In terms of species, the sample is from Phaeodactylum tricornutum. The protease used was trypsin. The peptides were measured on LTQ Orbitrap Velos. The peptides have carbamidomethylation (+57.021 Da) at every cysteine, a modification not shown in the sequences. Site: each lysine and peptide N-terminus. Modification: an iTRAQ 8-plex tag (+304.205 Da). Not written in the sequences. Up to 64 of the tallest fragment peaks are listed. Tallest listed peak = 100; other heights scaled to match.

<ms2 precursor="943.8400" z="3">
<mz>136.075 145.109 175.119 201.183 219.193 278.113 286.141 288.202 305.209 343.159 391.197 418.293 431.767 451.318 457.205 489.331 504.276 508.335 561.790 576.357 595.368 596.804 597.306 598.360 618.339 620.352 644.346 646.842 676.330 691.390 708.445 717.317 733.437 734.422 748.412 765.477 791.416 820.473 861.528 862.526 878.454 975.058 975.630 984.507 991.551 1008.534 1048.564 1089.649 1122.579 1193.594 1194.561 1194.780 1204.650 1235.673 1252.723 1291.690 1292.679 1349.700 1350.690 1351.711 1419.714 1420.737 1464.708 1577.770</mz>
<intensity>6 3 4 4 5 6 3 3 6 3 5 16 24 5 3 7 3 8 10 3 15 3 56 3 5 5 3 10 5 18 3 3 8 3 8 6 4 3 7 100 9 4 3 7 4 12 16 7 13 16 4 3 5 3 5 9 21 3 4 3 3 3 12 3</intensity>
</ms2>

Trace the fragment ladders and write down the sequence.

Precursor record: m/z 943.8400 | charge 3+ | neutral mass 2828.498 Da.

y ladder, read from the C-terminal end, beginning with water plus a proton (19.018):
y1 451.318: +432.300 = K(+304.21)
y2 508.335: +57.017 = G
y3 595.368: +87.033 = S
y4 708.445: +113.077 = L/I
y5 765.477: +57.032 = G
y6 862.526: +97.049 = P
y7 975.630: +113.104 = L/I
y9 1252.723: +277.093 = possibly N + Y (order not shown)
End of the y ladder to MH+: 1576.78 = unidentified residues

We read the b series from the N-terminus, starting from a proton (1.007):
b1 418.293: +417.286 = L/I with the terminal +304.21
b2 489.331: +71.038 = A
b3 576.357: +87.026 = S
b4 691.390: +115.033 = possibly D
b5 748.412: +57.022 = G
b7 1008.534: +260.122 = possibly L/I + M(+15.99), or P + Y (order not shown)
b8 1122.579: +114.045 = N
b10 1292.679: +170.100 = possibly A + V, or G + L/I (order not shown)
b11 1349.700: +57.021 = G
b12 1464.708: +115.008 = D

b 1464.708 plus y 1252.723 differs from the neutral mass plus two protons by 113.08 = L/I

Together the steps give LAS{115.033}G{260.122}N{170.100}GDL{277.093}LPGLSGK, with each open stretch written as its mass. Each L may be isoleucine.

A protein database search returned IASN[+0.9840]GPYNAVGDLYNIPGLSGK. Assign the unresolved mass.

- N[+0.9840]: calculated 115.027, observed 115.033
- PY: calculated 260.116, observed 260.122
- AV: calculated 170.106, observed 170.100
- YN: calculated 277.106, observed 277.093
The whole peptide comes to 2828.517 Da, against 2828.498 measured.

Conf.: almost certain
Peak annotations: {"immonium Y": 136.075, "int YN": 278.113, "int GDL": 286.141, "tag ion": 305.209, "int AVGD": 343.159, "int LYN": 391.197, "b1+": 418.293, "y6++": 431.767, "y1+": 451.318, "b2+": 489.331, "int LYNI": 504.276, "y2+": 508.335, "b3+": 576.357, "y3+": 595.368, "y9-NH3++": 618.339, "b4+": 691.390, "y4+": 708.445, "b5+": 748.412, "y5+": 765.477, "y6+": 862.526, "y7+": 975.630, "y16-NH3++": 984.507, "b7+": 1008.534, "y8+": 1089.649, "b8+": 1122.579, "b9+": 1193.594, "y9-NH3+": 1235.673, "y9+": 1252.723, "b10+": 1292.679, "b11+": 1349.700, "b12+": 1464.708}